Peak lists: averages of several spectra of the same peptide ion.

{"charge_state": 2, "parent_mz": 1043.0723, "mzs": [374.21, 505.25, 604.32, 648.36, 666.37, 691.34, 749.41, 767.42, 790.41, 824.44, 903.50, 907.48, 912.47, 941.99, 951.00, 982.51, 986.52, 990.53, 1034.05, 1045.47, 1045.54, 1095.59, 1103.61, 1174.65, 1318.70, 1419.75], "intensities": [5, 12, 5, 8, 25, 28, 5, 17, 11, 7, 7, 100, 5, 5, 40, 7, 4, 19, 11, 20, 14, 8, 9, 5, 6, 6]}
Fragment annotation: y3 +QAR at 374.21; y4 +M at 505.25; y5 +V at 604.32; y6 +S at 691.34; y7 +V at 790.41; y8 +L at 903.50; y9 +S at 990.53; y10 +I at 1103.61; y11 +A at 1174.65; y13 +GS at 1318.70; y14 +T at 1419.75; y18++ at 907.48; y19++ +S at 951.00; y20++ +A at 986.52; b7 at 666.37; b8 +T at 767.42; b9 +G at 824.44; b11 +SA at 982.51; b12 +I at 1095.59; y19-H2O++ at 941.99; b7-H2O at 648.36; b8-H2O at 749.41; precursor-H2O++ at 1034.05
Rank 1: LASPPSLTGSAISLVSVMQAR (prob. 99%)
PTMs: none; Formula: C90H157N25O29S; Explained intensity: 90%; Bonds covered: 15 of 20; Residues whose order the peaks leave open: P4-L7, Q19-R21

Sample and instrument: The analysed material came from Zea mays. Spectra were acquired by CID fragmentation.